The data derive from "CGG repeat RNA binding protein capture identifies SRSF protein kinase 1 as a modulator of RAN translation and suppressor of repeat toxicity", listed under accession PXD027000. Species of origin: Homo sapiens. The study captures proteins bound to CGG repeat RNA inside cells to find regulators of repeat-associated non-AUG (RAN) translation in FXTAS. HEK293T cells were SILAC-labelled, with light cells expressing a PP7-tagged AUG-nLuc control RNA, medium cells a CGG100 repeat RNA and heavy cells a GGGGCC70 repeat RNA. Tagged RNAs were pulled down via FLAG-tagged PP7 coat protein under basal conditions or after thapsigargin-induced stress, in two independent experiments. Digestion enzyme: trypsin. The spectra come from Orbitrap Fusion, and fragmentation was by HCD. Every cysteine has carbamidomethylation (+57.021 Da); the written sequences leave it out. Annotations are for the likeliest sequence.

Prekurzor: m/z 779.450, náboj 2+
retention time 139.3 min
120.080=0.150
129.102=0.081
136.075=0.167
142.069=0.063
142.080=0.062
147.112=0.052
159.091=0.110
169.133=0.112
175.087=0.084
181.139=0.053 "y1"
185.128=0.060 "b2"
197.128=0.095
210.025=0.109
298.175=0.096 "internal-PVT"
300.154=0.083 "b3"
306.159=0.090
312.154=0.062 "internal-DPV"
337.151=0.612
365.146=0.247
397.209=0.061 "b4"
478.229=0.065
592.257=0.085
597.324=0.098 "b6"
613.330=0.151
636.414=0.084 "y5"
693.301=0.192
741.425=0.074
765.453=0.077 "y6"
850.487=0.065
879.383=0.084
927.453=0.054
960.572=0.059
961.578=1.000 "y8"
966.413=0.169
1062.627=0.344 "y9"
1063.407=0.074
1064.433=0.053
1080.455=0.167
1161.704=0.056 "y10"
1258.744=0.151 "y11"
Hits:
* LADPVTPVETILQR[+6.0201] | near certain
Modifications: a heavy SILAC label on R14
Calculated monoisotopic mass: 1556.8869 Da
Explained intensity: 40%
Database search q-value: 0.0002
Taxon: Homo sapiens
Precursor neutral mass: 1556.885 Da